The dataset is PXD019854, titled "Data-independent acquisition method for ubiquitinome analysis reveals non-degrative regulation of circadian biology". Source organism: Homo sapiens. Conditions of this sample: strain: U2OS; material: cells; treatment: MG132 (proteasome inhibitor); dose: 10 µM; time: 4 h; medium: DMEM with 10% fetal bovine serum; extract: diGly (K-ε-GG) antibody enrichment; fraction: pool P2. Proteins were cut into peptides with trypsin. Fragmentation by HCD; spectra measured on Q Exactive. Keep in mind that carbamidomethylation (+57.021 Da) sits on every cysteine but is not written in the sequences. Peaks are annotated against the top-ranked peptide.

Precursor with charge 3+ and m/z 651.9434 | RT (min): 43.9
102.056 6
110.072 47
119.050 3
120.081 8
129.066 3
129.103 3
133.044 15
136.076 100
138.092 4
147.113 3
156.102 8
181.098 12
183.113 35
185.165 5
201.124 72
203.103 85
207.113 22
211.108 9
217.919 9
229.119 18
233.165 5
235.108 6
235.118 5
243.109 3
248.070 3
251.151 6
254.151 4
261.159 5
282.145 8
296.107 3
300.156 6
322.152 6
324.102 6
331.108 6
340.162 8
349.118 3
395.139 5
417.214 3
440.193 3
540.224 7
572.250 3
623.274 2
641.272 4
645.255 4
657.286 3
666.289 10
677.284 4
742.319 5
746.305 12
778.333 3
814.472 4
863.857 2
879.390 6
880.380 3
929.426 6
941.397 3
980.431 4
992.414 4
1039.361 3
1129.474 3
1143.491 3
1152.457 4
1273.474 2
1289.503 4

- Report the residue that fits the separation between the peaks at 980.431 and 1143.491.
  The distance between the peaks is 163.060, which fits the residue mass of tyrosine (Y), 163.063.

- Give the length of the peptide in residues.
  Its length is 16 residues.

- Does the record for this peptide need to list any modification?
  Modifications to report: none.

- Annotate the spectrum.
  y2 = 203.10 | y3 = 340.16 | y6 = 742.32 | y7++ = 440.19 | y8 = 980.43 | y9 = 1143.49 | y9++ = 572.25 | y11++ = 666.29 | y12++ = 746.31 | b2 = 229.12 | b3 = 300.16 | y3-H2O = 322.15 | y11-H2O++ = 657.29 | b2-H2O = 211.11 | b3-H2O = 282.15 | a1 = 102.06 | a2 = 201.12 | internal-AY-CO = 207.11 | internal-AY = 235.11 | internal-HP = 235.12 | internal-CS = 248.07 | internal-IH = 251.15 | internal-YC-CO = 296.11 | internal-YC = 324.10 | internal-CST-H2O = 331.11 | internal-CST = 349.12 | internal-AYC = 395.14 | internal-HCEI = 540.22 | imm. H = 110.07 | imm. C(cam) = 133.04 | imm. Y = 136.08

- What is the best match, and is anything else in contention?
  1. EVAYCSTYTHCEIHPS, probability 99%

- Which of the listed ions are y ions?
  y2, y3, y6, y7, y8, y9, y11 and y12.

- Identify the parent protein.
  DNA-directed RNA polymerase II subunit RPB2 (POLR2B, P30876), residues 686 to 701.

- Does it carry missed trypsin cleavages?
  Count: 0.

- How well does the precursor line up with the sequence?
  Computed m/z 651.9417, giving +2.6 ppm error.